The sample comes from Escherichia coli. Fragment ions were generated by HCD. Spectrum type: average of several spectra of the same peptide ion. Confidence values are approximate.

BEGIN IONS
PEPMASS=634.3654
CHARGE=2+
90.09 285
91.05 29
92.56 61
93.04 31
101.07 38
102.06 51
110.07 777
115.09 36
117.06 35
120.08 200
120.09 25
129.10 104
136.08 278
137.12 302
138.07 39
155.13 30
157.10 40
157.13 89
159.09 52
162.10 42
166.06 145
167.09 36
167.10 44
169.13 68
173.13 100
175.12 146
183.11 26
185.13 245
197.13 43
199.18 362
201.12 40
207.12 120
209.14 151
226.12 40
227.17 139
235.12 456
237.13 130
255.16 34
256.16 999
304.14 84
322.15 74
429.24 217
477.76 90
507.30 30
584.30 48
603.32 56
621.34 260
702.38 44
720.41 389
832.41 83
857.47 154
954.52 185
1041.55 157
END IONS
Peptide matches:
1. LISPHVNK(+8.01)DAR(+10.01) | 99%
Modifications: a heavy SILAC label on K8 and a heavy SILAC label on R11
Elemental formula: C42[13C]12H92N12[15N]6O16
Theoretical neutral mass: 1266.7163 Da
Matched intensity: 67%
Cleavages seen: 8 of 10
From protein: Small ribosomal subunit protein uS10 (rpsJ, P0A7R5)
Species: Escherichia coli
Order not shown by the fragments: K8-D9
Annotated peaks: [(256.16, "y2"), (110.07, "imm H"), (235.12, "int. PH"), (720.41, "y6"), (199.18, "a2"), (621.34, "y5"), (185.13, "y1"), (429.24, "y7²⁺"), (954.52, "y8"), (1041.55, "y9"), (857.47, "y7"), (209.14, "int. HV-CO"), (227.17, "b2"), (237.13, "int. HV"), (207.12, "int. PH-CO"), (173.13, "int. IS-CO"), (477.76, "y8²⁺"), (304.14, "int. SPH-H2O"), (322.15, "int. SPH"), (201.12, "int. IS"), (507.30, "y4"), (183.11, "int. IS-H2O")]